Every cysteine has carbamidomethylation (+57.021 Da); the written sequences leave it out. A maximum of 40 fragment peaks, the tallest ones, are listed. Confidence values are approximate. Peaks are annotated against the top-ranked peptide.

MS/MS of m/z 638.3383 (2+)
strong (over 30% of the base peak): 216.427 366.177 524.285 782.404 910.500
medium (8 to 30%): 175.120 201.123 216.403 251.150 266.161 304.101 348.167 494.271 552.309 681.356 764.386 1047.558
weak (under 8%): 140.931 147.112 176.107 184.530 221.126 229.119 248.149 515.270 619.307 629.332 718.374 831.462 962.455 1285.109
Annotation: {"175.120": "y1 +R", "552.309": "y4 +TYL", "681.356": "y5 +E", "782.404": "y6 +T", "910.500": "y7 +K", "1047.558": "y8 +H", "524.285": "y8++", "229.119": "b2 +DL", "366.177": "b3 +H", "494.271": "b4 +K", "764.386": "y6-H2O", "348.167": "b3-H2O", "201.123": "a2", "629.332": "p-H2O++", "251.150": "int LH", "266.161": "int HK"}
Candidates, best first:
* DLHKTETYLR	almost certain, 99%
Mods: none | Theoretical neutral mass: 1274.6619 Da | Precursor error: +0.1 ppm | Explained intensity: 77% | Observed mass: 1274.662 Da

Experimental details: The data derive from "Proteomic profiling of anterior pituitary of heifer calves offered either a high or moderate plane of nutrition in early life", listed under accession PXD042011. Taxon: Bos taurus. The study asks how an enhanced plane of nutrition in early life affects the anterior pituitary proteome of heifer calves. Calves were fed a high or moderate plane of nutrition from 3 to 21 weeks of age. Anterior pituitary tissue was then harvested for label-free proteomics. Conditions of this sample: material: anterior pituitary; time: 21 weeks of age. The digesting enzyme was trypsin. The mass spectrometer used was Q Exactive HF, with HCD as the fragmentation method.